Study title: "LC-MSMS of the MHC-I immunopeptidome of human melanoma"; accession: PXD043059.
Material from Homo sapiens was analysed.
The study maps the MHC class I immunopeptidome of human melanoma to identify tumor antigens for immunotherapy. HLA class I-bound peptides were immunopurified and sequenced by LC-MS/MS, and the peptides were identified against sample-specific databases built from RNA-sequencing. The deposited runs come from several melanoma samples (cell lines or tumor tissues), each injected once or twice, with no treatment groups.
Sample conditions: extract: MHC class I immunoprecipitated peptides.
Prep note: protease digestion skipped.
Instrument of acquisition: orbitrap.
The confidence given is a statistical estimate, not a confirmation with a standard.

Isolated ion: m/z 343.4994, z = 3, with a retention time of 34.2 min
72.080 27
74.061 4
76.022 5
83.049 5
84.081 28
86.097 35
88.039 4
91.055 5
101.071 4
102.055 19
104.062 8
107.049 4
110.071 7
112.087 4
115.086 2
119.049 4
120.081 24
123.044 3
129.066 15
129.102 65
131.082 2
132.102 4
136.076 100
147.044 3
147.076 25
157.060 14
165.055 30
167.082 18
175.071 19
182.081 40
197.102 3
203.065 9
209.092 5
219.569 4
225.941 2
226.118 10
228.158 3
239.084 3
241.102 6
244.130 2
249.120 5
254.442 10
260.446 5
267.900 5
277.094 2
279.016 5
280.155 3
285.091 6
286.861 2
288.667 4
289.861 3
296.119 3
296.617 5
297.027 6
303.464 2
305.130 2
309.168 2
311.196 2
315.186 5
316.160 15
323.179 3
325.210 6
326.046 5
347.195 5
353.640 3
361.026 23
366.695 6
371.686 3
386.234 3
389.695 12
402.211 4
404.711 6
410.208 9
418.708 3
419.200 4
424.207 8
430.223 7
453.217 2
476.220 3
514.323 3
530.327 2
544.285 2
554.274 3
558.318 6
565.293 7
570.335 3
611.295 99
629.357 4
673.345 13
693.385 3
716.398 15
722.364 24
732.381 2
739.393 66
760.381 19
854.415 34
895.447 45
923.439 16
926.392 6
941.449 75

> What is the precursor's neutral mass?
That works out to 1027.476 Da: (m/z − 1.00728) × 3.

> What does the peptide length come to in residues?
Length: 9 residues.

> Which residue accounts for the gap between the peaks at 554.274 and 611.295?
Gap: 57.021 | Match: glycine (G) | Residue mass: 57.021

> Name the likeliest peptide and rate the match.
SSDKGRLCY (firm)

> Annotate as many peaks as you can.
84.081 (imm(K-NH3)), 86.097 (imm(L/I)), 88.039 (imm(D)), 112.087 (imm(R-NH3)), 136.076 (imm(Y)), 147.076 (a2), 157.060 (b2-H2O), 175.071 (b2), 182.081 (y1), 203.065 (int(SD)), 244.130 (int(DK)), 285.091 (y2), 316.160 (b6²⁺), 418.708 (y7-H2O²⁺), 419.200 (y7-NH3²⁺), 424.207 (b8²⁺), 430.223 (int(GRLC)), 554.274 (y4), 611.295 (y5), 722.364 (y6-NH3), 739.393 (y6), 854.415 (y7), 923.439 (y8-H2O), 941.449 (y8)

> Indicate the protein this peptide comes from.
mRNA export factor GLE1 (GLE1, Q53GS7), residues 16 to 24.